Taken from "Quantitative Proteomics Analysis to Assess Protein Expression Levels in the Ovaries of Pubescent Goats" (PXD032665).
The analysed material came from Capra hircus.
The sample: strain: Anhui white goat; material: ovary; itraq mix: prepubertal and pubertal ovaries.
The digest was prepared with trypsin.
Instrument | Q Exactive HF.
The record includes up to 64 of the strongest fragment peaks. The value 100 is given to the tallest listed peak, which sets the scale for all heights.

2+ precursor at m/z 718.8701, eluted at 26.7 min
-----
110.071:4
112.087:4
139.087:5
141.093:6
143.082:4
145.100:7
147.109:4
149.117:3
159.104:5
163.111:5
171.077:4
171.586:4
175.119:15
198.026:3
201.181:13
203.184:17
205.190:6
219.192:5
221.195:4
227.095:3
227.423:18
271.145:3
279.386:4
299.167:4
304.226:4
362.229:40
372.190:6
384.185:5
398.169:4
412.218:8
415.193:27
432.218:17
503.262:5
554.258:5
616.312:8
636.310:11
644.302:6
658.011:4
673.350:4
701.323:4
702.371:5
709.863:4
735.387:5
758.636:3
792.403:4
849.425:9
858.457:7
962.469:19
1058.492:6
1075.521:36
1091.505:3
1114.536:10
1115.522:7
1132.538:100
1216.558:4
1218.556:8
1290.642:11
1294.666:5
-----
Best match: [iTRAQ8plex]-GP[Oxidation]P[Oxidation]GGVGFP[Oxidation]GSR (prob. 0.75)
Fragment assignments: imm. R-NH3 112.087, y1 175.119, b1 362.229, internal-P[Oxidation]GGVG 384.185, y4-NH3 415.193, y4 432.218, y6 636.310, b5 702.371, prec-H2O++ 709.863, y7 735.387, y8 792.403, y9 849.425, b7 858.457, y10 962.469, y11-NH3 1058.492, y11 1075.521